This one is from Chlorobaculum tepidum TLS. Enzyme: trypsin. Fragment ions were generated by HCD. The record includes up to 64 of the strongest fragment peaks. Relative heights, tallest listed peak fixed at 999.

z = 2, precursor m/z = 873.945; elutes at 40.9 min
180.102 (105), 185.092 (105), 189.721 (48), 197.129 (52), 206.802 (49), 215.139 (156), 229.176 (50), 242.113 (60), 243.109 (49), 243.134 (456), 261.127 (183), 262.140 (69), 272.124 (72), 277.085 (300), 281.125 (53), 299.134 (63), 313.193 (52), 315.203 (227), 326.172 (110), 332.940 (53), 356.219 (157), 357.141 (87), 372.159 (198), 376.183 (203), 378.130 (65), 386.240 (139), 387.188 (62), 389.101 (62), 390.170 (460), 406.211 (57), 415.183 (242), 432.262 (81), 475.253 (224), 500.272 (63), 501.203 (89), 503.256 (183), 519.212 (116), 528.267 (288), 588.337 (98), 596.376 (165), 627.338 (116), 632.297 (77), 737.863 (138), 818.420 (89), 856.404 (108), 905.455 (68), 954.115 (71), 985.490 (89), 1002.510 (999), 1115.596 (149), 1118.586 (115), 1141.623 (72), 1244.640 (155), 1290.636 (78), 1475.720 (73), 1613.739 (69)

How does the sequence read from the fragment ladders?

The precursor at m/z 873.945, charge 2+, has a neutral mass of 1745.875 Da.

The y ions, taken from the C-terminus, build up from water plus a proton (19.018):
y2 262.140: +243.122 = possibly D + K, or R + S (order not shown)
y3 376.183: +114.043 = N
y4 475.253: +99.070 = V
y5 588.337: +113.084 = L/I
y7 818.420: +230.083 = possibly E + T (order not shown)
y8 905.455: +87.035 = S
y9 1002.510: +97.055 = P
y10 1115.596: +113.086 = L/I
y11 1244.640: +129.044 = E
The whole peptide (MH+) lies 502.24 above the last y ion, matching a stretch of undetermined residues

b ladder, starting at 1.007 for a proton, read from the N-terminus:
b2 243.134: +242.127 = possibly E + L/I, or K + N (order not shown)
b3 356.219: +113.085 = L/I
b4 503.256: +147.037 = M(+15.99)
b5 632.297: +129.041 = E

That gives <242.127>LM[+15.9949]ELPS<230.083>LVN<243.122>; these steps do not settle the rest. L stands for leucine or isoleucine, which have the same mass.

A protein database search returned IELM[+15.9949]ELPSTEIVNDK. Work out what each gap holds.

The gap of 242.127 is IE, calculated 242.127.
The gap of 230.083 is TE, calculated 230.090.
The gap of 243.122 is DK, calculated 243.122.
Calculated mass 1745.876 Da; observed 1745.875 Da.

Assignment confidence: high
Peak labels:
- 185.092: internal-PS
- 215.139: a2+
- 243.134: b2+
- 261.127: internal-LM[+15.9949]
- 262.140: y2+
- 277.085: internal-M[+15.9949]E
- 356.219: b3+
- 372.159: internal-ELM[+15.9949]-H2O
- 376.183: y3+
- 390.170: internal-ELM[+15.9949]
- 415.183: internal-PSTE
- 475.253: y4+
- 503.256: b4+
- 519.212: internal-ELM[+15.9949]E
- 528.267: internal-PSTEI
- 588.337: y5+
- 627.338: internal-PSTEIV
- 632.297: b5+
- 818.420: y7+
- 905.455: y8+
- 985.490: y9-NH3+
- 1002.510: y9+
- 1115.596: y10+
- 1244.640: y11+